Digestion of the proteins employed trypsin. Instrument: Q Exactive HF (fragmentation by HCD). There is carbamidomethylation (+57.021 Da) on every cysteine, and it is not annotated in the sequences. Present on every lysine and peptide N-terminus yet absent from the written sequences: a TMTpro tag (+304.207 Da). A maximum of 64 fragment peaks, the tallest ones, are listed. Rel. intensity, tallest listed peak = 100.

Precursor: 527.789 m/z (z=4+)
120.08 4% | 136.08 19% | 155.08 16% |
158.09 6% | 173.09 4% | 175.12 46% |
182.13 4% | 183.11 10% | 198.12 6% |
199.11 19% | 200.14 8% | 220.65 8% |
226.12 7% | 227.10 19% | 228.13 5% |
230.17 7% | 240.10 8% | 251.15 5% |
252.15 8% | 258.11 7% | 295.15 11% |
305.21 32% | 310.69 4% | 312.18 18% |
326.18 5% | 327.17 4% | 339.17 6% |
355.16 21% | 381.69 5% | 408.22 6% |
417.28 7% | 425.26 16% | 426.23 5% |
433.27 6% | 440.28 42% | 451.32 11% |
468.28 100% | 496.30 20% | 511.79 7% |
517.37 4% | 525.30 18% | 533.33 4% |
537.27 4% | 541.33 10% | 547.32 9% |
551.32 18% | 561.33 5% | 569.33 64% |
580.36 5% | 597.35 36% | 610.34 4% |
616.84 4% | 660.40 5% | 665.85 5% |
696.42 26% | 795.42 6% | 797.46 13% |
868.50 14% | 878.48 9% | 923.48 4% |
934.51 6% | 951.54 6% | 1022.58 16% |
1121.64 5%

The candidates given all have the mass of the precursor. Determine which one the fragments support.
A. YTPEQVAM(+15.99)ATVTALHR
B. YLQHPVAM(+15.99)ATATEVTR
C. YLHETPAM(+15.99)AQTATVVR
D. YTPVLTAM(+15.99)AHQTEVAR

Answer: A

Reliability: highly likely
Interpreted peaks:
468.28,b1
569.33,b2
175.12,y1
440.28,a1
597.35,y5
305.21,intact tag
696.42,y6
355.16,internal-PEQ
496.30,y4
227.10,internal-PE
136.08,immonium Y
199.11,internal-TP
551.32,b2-H2O
312.18,y2
1022.58,y10-CH4SO
155.08,internal-AT-H2O
425.26,y3
868.50,y8
797.46,y7
295.15,y2-NH3
541.33,a2
240.10,internal-EQ-H2O
200.14,internal-QV-CO
258.11,internal-EQ
795.42,b4
158.09,y1-NH3
951.54,y9-CH4SO
251.15,internal-LH
1121.64,y11-CH4SO
228.13,internal-QV
173.09,internal-AT
923.48,b5